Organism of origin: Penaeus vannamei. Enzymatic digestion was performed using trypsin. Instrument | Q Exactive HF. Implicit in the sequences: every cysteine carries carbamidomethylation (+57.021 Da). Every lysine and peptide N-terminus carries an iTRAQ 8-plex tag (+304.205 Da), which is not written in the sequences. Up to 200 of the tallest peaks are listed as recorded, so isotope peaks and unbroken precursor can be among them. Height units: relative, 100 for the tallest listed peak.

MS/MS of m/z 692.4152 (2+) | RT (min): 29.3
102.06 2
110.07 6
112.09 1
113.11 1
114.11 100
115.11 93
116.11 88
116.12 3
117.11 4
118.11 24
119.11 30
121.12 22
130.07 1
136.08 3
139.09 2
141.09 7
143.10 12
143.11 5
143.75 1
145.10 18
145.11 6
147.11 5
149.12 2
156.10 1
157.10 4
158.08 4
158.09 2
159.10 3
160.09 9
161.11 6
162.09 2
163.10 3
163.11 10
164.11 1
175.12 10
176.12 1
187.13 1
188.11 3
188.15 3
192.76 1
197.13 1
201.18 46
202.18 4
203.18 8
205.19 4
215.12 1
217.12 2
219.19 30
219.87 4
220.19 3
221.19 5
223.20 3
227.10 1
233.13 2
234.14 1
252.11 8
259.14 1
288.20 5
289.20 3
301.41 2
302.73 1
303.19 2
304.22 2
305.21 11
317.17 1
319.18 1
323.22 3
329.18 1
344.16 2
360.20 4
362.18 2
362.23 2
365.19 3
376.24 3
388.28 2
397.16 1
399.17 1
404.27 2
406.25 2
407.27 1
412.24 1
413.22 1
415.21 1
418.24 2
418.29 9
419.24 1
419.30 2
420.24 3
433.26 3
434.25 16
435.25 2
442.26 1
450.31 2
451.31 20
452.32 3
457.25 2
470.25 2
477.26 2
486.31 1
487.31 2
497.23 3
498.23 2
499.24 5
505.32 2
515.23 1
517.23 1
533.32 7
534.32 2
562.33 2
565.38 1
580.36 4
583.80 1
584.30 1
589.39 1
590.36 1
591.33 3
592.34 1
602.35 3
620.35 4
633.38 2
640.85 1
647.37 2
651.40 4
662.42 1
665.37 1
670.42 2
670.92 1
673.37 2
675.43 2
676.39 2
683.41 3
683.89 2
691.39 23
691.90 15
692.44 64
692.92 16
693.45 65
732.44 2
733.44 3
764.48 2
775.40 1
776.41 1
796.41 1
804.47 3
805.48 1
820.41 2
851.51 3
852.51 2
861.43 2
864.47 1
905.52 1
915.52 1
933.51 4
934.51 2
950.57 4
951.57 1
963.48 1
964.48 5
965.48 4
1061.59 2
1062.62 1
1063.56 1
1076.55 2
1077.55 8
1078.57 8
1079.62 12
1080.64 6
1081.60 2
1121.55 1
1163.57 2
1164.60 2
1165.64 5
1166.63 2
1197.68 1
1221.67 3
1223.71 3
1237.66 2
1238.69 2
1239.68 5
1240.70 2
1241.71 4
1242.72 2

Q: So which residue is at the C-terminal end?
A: K (lysine).

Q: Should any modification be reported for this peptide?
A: No, there is none to report.

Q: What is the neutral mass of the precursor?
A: Computed: 1382.816 Da. Method: (m/z − 1.00728) × 2.

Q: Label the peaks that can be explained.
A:
- y1 +K, 451.31
- y2 +E, 580.36
- y3 +A, 651.40
- y4 +L, 764.48
- y5 +S, 851.51
- y6 +V, 950.57
- b1 +E, 434.25
- b2 +V, 533.32
- b3 +S, 620.35
- b4 +L, 733.44
- b5 +A, 804.47
- b6 +E, 933.51
- y3-H2O, 633.38
- b3-H2O, 602.35
- a1, 406.25
- a2, 505.32
- a6, 905.52
- parent-H2O^2, 683.41
- parent-NH3^2, 683.89
- immonium E, 102.06
- cleaved tag, 305.21
- tag reporter, 113.11
- tag reporter, 114.11
- tag reporter, 115.11
- tag reporter, 116.11
- tag reporter, 116.12
- tag reporter, 117.11
- tag reporter, 118.11
- tag reporter, 119.11
- tag reporter, 121.12
- b1 isotope, 435.25
- y1 isotope, 452.32
- b2 isotope, 534.32
- y5 isotope, 852.51
- b6 isotope, 934.51
- y6 isotope, 951.57

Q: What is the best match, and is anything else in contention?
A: EVSLAEK
How sure: 0.99